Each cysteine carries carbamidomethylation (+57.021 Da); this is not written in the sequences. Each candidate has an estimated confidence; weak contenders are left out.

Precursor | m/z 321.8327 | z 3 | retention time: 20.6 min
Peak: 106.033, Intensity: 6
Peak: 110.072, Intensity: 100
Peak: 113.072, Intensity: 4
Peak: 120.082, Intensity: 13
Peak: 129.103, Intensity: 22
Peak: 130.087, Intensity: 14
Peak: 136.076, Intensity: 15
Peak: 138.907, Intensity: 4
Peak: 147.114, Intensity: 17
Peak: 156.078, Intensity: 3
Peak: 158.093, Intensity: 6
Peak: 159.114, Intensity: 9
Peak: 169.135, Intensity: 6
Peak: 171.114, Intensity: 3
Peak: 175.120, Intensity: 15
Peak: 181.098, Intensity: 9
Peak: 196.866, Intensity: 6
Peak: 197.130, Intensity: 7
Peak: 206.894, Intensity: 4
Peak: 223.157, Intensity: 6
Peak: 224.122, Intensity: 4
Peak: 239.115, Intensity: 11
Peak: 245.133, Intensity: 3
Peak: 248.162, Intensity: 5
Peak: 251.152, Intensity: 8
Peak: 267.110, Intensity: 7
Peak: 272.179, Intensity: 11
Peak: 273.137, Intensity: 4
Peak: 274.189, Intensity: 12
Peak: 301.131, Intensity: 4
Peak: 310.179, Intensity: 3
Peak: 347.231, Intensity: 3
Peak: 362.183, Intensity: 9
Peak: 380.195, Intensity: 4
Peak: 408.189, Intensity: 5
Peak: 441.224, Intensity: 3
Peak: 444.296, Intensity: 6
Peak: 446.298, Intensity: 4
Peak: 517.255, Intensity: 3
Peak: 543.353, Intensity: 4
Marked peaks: 147.114 is y1 +K | 310.179 is y2 +Y | 224.122 is y3^2+ +H | 251.152 is b2 +HL | 380.195 is b3 +E | 517.255 is b4 +H | 129.103 is y1-H2O | 130.087 is y1-NH3 | 362.183 is b3-H2O | 223.157 is a2 | 239.115 is EH-CO internal | 267.110 is EH internal | 273.137 is HY-CO internal | 301.131 is HY internal | 110.072 is immonium H | 136.076 is immonium Y
Ranked matches: {"HLEHHYK": 0.98}
Modifications: none
Chemical formula: C44H62N14O11
Monoisotopic mass: 962.4722 Da
Backbone bonds with an ion: 5 of 6
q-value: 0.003
Termini: one end was not made by the enzyme

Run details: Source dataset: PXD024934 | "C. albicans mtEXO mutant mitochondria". In terms of species, the sample is from Candida albicans. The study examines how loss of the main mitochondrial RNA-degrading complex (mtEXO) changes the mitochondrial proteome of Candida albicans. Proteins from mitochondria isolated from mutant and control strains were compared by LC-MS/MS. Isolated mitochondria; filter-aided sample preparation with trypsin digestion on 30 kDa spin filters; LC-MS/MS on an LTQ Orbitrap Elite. Sample conditions: material: isolated mitochondria; extract: FASP trypsin digest. The digestion used trypsin. Spectra were acquired by HCD fragmentation; the instrument was LTQ Orbitrap Elite.